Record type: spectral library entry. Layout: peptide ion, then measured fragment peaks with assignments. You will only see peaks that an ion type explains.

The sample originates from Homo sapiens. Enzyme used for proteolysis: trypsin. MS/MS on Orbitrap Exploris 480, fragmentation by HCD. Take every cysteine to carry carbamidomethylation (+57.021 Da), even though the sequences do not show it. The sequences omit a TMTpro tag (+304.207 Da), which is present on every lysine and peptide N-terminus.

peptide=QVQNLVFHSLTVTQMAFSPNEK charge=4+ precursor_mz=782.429
(110.071 76) = H immonium
(120.081 100) = F immonium
(212.103 25) = internal PN
(305.214 33) = cleaved tag
(387.722 23) = y4-NH3++
(396.232 48) = y4++
(433.272 27) = b1
(451.319 77) = y1
(580.362 32) = y2
(635.864 23) = b8++
(670.375 22) = b9-H2O++
(679.381 46) = b9++
(694.405 46) = y3
(726.917 28) = b10-H2O++
(735.922 24) = b10++
(774.442 26) = b4
(777.442 68) = b11-H2O++
(786.446 38) = b11++
(791.458 73) = y4
(826.975 33) = b12-H2O++
(877.498 44) = b13-H2O++
(887.521 23) = b5
(942.028 19) = b14-NH3++
(950.533 24) = b14++
(986.595 36) = b6
(1133.663 30) = b7
Conf.: 99%

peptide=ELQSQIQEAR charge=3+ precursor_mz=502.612
(112.087 3) = R-NH3 immonium
(158.092 9) = y1-NH3
(175.119 22) = y1
(198.087 7) = internal QS-H2O
(216.097 12) = internal QS
(229.129 7) = y2-NH3
(242.149 6) = internal LQ
(246.156 30) = y2
(258.108 4) = internal QE
(305.214 9) = cleaved tag
(375.198 11) = y3
(406.261 14) = a1
(434.256 100) = b1
(485.246 6) = y4-H2O
(486.229 10) = y4-NH3
(519.345 9) = a2
(529.330 4) = b2-H2O
(547.340 50) = b2
(616.340 32) = y5
(675.398 15) = b3
(727.371 10) = y6-NH3
(744.400 7) = y6
(762.430 4) = b4
(814.405 3) = y7-NH3
(831.430 20) = y7
(890.489 3) = b5
Conf.: 99%

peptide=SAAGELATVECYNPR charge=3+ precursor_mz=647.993
(136.076 51) = Y immonium
(175.119 27) = y1
(255.145 17) = y2-NH3
(272.172 18) = y2
(305.214 60) = cleaved tag
(534.325 37) = b3
(591.342 31) = b4
(709.309 23) = y5
(720.385 100) = b5
(838.350 36) = y6
(1038.467 17) = y8
Conf.: 99%

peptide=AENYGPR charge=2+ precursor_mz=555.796
(112.087 32) = R-NH3 immonium
(136.076 66) = Y immonium
(158.092 35) = y1-NH3
(175.119 100) = y1
(255.145 97) = y2-NH3
(272.172 21) = y2
(305.214 17) = cleaved tag
(312.166 65) = y3-NH3
(329.193 32) = y3
(376.251 26) = b1
(475.230 22) = y4-NH3
(492.257 26) = y4
(505.293 30) = b2
(589.272 29) = y5-NH3
(606.299 70) = y5
(619.337 72) = b3
(754.405 21) = a4
(782.401 20) = b4
(839.421 23) = b5
Conf.: 99%